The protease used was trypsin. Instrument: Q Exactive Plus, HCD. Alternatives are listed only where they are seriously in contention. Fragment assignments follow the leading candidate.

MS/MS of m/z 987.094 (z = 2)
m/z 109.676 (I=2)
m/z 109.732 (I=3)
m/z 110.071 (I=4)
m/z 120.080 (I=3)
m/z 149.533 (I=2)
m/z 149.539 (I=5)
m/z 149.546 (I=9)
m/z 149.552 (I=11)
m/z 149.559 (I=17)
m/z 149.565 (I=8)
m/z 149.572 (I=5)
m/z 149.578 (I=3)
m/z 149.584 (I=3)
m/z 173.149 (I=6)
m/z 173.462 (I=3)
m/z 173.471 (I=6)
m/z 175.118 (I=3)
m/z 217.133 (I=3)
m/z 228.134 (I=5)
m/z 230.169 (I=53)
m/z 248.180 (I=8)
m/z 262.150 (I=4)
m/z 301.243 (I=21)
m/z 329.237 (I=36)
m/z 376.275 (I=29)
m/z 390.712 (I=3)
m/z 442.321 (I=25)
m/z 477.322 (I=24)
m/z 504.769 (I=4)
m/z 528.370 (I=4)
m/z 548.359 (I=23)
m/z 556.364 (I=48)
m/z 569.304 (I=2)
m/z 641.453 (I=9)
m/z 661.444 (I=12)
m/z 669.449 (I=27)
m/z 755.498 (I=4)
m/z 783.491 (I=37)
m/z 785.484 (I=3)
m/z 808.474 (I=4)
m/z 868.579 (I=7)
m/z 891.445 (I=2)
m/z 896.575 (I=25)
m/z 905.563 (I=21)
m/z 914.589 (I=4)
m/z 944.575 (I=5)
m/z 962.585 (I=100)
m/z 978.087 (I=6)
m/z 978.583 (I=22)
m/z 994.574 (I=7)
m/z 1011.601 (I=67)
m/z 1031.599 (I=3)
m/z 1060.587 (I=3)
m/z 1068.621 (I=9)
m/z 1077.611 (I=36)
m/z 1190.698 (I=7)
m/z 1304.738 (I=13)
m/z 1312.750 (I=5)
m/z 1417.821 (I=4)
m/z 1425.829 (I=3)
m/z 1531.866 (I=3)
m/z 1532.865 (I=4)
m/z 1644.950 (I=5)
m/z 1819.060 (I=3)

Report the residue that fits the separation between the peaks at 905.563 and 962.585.
The gap comes to 57.022. The residue that fits is glycine (G), residue mass 57.021.

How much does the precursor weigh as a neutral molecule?
1972.173 Da, where the mass equals 2 times (m/z − 1.00728).

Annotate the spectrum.
* 962.59 = y7
* 1011.60 = b7
* 230.17 = tag ion
* 556.36 = b3
* 783.49 = b5
* 1077.61 = y8
* 329.24 = b1
* 376.28 = y1
* 669.45 = b4
* 896.58 = b6
* 442.32 = b2
* 477.32 = y2
* 548.36 = y3
* 978.58 = p-NH3++
* 905.56 = y6
* 301.24 = a1
* 1304.74 = y10
* 661.44 = y4
* 1068.62 = b8
* 641.45 = a4
* 994.57 = b7-NH3
* 1190.70 = y9
* 868.58 = a6
* 978.09 = p-H2O++
* 228.13 = int. LN
* 1312.75 = b10
* 944.58 = y7-H2O
* 1644.95 = y13
* 1532.87 = y12 iso1
* 755.50 = a5
* 528.37 = a3
* 1417.82 = y11
* 1425.83 = b11
* 1060.59 = y8-NH3
* 1531.87 = y12
* 120.08 = immonium F

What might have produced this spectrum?
[TMT6plex]-VLNINLN[Deamidated]GPFLATK[TMT6plex] (very high, 99%)

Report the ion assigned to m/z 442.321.
That peak, m/z 442.321, is b2: the first 2 residues (VL), charge 1+.

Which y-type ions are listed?
y1, y2, y3, y4, y6, y7, y8, y9, y10, y11, y12 and y13.